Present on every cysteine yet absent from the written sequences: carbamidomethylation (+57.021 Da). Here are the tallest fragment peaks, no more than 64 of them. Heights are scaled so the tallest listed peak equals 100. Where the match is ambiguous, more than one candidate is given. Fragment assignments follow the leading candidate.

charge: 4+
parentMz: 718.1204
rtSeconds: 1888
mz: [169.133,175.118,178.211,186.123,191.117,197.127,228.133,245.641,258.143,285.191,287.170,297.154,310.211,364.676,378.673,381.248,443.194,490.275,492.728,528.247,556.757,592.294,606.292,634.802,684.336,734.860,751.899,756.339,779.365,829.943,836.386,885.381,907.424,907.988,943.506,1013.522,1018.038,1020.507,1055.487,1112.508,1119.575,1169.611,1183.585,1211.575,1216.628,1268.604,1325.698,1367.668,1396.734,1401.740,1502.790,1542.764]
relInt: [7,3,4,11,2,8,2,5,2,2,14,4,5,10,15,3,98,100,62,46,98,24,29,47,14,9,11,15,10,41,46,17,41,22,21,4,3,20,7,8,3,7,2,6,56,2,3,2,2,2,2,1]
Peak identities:
490.275 → y4
556.757 → b10^2
443.194 → b7^2
492.728 → b8^2
1216.628 → y12
634.802 → b12^2
528.247 → b9^2
836.386 → y8
829.943 → y17^2
907.424 → y9
606.292 → b11^2
907.988 → y19^2
943.506 → y20^2
1020.507 → y10
885.381 → b7
756.339 → b6
378.673 → b6^2
684.336 → b13^2
287.170 → internal TGK
751.899 → y15^2
186.123 → internal GK
779.365 → y7
734.860 → b14^2
1112.508 → b10
197.127 → internal PV
169.133 → internal PV-CO
1055.487 → b9
1211.575 → b11
245.641 → y4^2
310.211 → internal PVI
175.118 → y1
381.248 → internal PVIA
1119.575 → y11
228.133 → internal VAG
1268.604 → b12
1367.668 → b13
258.143 → internal GVT
1401.740 → y14
191.117 → a2
1502.790 → y15
1183.585 → a11
Likeliest peptide: AFERDHEVAGVGVTGKPVIAGSSDPAFR - 99%
Modified residues: none
Explained intensity: 93%
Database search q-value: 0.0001
Taxon: Mycolicibacterium smegmatis
Order not fixed by the main ion series: A1-H6, G15-K16, S22-D24, P25-F27

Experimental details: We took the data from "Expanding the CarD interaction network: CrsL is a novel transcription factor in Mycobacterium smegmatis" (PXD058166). Species: Mycolicibacterium smegmatis. The sample was digested using trypsin. These are HCD spectra acquired on Orbitrap Fusion Lumos.